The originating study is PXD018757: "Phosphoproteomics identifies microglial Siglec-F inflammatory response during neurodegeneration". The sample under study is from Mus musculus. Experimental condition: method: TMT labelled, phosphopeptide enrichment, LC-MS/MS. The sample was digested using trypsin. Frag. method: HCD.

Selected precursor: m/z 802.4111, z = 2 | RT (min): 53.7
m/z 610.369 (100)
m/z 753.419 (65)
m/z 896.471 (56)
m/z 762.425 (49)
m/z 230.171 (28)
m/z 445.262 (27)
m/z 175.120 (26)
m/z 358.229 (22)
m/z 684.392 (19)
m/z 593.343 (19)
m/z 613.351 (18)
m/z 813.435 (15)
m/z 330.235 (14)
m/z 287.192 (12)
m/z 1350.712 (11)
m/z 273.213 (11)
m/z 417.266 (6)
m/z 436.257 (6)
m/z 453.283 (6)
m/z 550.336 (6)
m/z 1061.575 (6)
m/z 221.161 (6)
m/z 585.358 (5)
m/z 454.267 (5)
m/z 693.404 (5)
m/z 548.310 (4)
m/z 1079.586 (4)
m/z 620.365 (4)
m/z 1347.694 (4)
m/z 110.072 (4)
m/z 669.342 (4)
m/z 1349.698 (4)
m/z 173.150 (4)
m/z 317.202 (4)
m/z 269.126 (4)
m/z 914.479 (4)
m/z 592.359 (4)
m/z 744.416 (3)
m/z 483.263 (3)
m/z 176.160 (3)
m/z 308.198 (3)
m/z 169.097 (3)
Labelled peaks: y1 at 175.120; y5 at 610.369; b1 at 287.192; b2 at 358.229; b3 at 445.262; b5 at 613.351; b6 at 684.392; b7 at 813.435; y5-NH3 at 593.343; y6-H3PO4 at 693.404; y10-H3PO4 at 1061.575; b8-H3PO4 at 896.471; a2 at 330.235; a3 at 417.266; a5 at 585.358; prec-H3PO4^2 at 753.419; int(PA) at 169.097; int(PPL) at 308.198; int(PPLQ) at 436.257; whole tag at 230.171
Candidate sequences:
* (tmt)-GASPAAET(ph)PPLQR | 0.99
PTMs: a TMT 6/10/11-plex tag on the N-terminus and phosphorylation on T8; Elemental formula: C63[13C]4H112N18[15N]O24P; Bonds covered: 8 of 12; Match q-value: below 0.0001; Source protein: Epidermal growth factor receptor kinase substrate 8-like protein 1 (Eps8l1, Q8R5F8); Species: Mus musculus; Observed mass: 1602.808 Da; Order not shown by the fragments: P4-A5, P9-Q12